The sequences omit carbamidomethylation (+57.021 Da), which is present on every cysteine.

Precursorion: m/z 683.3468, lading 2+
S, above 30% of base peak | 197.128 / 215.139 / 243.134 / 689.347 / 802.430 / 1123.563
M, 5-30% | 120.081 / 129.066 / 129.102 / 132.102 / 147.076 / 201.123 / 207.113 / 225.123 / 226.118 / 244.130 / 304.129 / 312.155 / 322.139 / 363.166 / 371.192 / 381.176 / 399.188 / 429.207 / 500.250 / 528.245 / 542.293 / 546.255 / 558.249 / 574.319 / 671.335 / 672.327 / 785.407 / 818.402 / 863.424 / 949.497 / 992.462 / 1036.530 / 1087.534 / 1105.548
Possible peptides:
#1 ELSSFIDKGQEL: 0.99
Mods: none
Error: -2.4 ppm
Share of listed intensity explained: 74%
Protein: Vitamin D-binding protein (GC, P02774)
Measured neutral mass: 1364.679 Da
Order not fixed by the main ion series: E1-L2, K8-Q10
What each peak is:
  120.081 imm. F
  132.102 y1
  201.123 int. LS
  215.139 a2
  225.123 b2-H2O
  243.134 b2
  244.130 int. DK
  304.129 int. SSF-H2O
  312.155 b3-H2O
  322.139 int. SSF
  371.192 y3-H2O
  399.188 b4-H2O
  429.207 int. DKGQ
  546.255 b5-H2O
  574.319 y5
  671.335 y6-H2O
  689.347 y6
  785.407 y7-NH3
  802.430 y7
  949.497 y8
  1036.530 y9
  1087.534 b10-H2O
  1105.548 b10
  1123.563 y10

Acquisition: The sample comes from Homo sapiens. The peptide ions were fragmented by HCD.